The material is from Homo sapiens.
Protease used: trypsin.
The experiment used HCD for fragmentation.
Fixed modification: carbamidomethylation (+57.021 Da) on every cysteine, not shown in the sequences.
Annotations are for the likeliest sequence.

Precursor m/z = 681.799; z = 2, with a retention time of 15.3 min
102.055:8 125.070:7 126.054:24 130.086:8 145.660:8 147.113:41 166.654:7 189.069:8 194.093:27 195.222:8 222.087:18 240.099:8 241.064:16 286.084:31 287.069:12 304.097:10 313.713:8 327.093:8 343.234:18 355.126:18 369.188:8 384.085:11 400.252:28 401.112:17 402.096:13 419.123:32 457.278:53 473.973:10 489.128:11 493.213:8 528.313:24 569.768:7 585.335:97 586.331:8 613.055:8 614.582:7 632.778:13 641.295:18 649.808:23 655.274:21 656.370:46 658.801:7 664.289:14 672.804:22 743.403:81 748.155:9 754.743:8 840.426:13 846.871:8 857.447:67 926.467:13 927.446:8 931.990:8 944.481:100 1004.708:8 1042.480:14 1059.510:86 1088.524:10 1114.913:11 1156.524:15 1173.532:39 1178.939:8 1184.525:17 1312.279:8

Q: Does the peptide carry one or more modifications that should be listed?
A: Yes. To report: acetylation on the N-terminus and oxidation on M1.

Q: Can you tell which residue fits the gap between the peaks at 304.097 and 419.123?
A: Gap: 115.026 | Match: aspartate (D) | Residue mass: 115.027

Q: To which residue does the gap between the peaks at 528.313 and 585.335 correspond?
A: The spacing of 57.022 matches glycine (G), whose residue mass is 57.021.

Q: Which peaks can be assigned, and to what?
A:
y1 +K 147.113
y3 +PV 343.234
y4 +G 400.252
y5 +G 457.278
y6 +A 528.313
y7 +G 585.335
y8 +A 656.370
y9 +S 743.403
y10 +N 857.447
y11 +S 944.481
y12 +D 1059.510
b2 +[Acetyl]-M[Oxidation]N 304.097
b3 +D 419.123
y1-NH3 130.086
y10-NH3 840.426
y11-H2O 926.467
y11-NH3 927.446
y12-NH3 1042.480
y13-NH3 1156.524
b2-CH4SO 240.099
b2-H2O 286.084
b2-NH3 287.069
b3-CH4SO 355.126
b3-H2O 401.112
b3-NH3 402.096
b4-NH3 489.128
precursor-H2O²⁺ 672.804

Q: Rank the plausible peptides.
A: [Acetyl]-M[Oxidation]NDSNSAGAGGPVK 99%